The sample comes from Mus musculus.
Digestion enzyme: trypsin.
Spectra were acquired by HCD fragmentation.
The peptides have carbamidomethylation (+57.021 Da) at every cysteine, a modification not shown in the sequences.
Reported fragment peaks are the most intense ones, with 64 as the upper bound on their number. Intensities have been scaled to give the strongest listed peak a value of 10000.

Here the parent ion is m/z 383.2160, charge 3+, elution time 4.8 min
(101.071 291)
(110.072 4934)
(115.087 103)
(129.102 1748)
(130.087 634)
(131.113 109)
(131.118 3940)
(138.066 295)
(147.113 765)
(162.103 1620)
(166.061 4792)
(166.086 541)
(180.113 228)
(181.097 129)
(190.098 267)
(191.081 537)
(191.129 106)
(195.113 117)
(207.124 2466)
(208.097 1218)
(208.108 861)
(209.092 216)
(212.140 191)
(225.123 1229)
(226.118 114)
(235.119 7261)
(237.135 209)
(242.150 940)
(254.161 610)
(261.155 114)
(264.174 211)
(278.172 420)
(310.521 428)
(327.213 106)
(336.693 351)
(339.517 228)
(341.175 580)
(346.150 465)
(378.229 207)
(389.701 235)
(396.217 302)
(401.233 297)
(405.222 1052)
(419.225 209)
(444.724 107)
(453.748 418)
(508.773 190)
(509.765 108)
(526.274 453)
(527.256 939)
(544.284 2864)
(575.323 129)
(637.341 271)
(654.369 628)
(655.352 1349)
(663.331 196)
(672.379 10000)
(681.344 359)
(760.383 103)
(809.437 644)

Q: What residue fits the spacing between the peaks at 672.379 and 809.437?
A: Observed 137.058, residue mass 137.059, matched to histidine (H).

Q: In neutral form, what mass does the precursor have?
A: A neutral mass of 1146.626 Da follows from (m/z − 1.00728) × 3.

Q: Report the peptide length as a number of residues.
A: 10 residues long.

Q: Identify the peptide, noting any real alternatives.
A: IQPHPRTGNK
Est. probability: 99%
Runners-up: none

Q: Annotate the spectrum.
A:
- 147.11: y(1)
- 261.16: y(2)
- 419.23: y(4)
- 575.32: y(5)
- 672.38: y(6)
- 336.69: y(6)^2
- 809.44: y(7)
- 405.22: y(7)^2
- 453.75: y(8)^2
- 242.15: b(2)
- 129.10: y(1)-H2O
- 130.09: y(1)-NH3
- 654.37: y(6)-H2O
- 655.35: y(6)-NH3
- 396.22: y(7)-H2O^2
- 508.77: y(9)-H2O^2
- 225.12: b(2)-NH3
- 526.27: int PRTGN
- 101.07: imm. Q
- 110.07: imm. H

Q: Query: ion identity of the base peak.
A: At m/z 672.379: y(6), corresponding to the last 6 residues (PRTGNK), charge 1+.

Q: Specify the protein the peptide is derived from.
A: Bifunctional glutamate/proline--tRNA ligase (Eprs1, Q8CGC7), residues 361 to 370.

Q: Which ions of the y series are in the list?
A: y1, y2, y4, y5, y6, y7 and y8.